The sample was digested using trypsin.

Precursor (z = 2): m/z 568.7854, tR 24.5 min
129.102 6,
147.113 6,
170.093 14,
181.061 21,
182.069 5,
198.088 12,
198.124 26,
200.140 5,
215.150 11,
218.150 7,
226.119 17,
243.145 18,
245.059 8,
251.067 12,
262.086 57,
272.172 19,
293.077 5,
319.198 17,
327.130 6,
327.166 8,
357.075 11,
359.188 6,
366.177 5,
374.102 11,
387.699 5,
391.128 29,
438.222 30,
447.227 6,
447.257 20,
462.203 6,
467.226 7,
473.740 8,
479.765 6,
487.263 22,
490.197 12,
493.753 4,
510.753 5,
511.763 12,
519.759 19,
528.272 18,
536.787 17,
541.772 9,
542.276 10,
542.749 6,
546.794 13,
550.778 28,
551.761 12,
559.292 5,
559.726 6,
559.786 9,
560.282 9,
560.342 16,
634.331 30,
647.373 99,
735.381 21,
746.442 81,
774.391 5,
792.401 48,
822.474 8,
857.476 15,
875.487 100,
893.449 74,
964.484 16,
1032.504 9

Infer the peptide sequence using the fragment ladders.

Converting the precursor at m/z 568.7854 (2+) to neutral mass gives 1135.556 Da.

y series, reading in from the C-terminus, initial value water plus a proton (19.018):
y1 147.113: +128.095 = K
y2 218.150: +71.037 = A
y3 319.198: +101.048 = T
y4 447.257: +128.059 = Q
y5 560.342: +113.085 = L/I
y6 647.373: +87.031 = S
y7 746.442: +99.069 = V
y8 875.487: +129.045 = E
Between the last y ion and the whole peptide (MH+): 261.08 = tentatively C(+57.02) + T, or M(+15.99) + N, order unknown

b ladder (N-terminus first), start = proton (1.007):
b2 262.086: +261.079 = tentatively C(+57.02) + T, or M(+15.99) + N, order unknown
b3 391.128: +129.042 = E
b4 490.197: +99.069 = V

Combined: {261.079}EVSLQTAK. These steps give only the mass of each gap. Any L could be I.

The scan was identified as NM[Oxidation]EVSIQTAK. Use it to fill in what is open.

NM[Oxidation] weighs 261.078, for the gap of 261.079.
Its calculated mass is 1135.554 Da, and the precursor gives 1135.556.

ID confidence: very strong
Annotation: 129.102 is y1-H2O+ | 147.113 is y1+ | 198.088 is b2-CH4SO+ | 200.140 is y2-H2O+ | 218.150 is y2+ | 245.059 is b2-NH3+ | 262.086 is b2+ | 319.198 is y3+ | 327.130 is b3-CH4SO+ | 374.102 is b3-NH3+ | 391.128 is b3+ | 447.257 is y4+ | 462.203 is a4+ | 479.765 is y9-CH4SO++ | 490.197 is b4+ | 511.763 is y9++ | 536.787 is prec-CH4SO++ | 559.786 is prec-H2O++ | 560.282 is prec-H2O++ 13C | 560.342 is y5+ | 647.373 is y6+ | 746.442 is y7+ | 857.476 is y8-H2O+ | 875.487 is y8+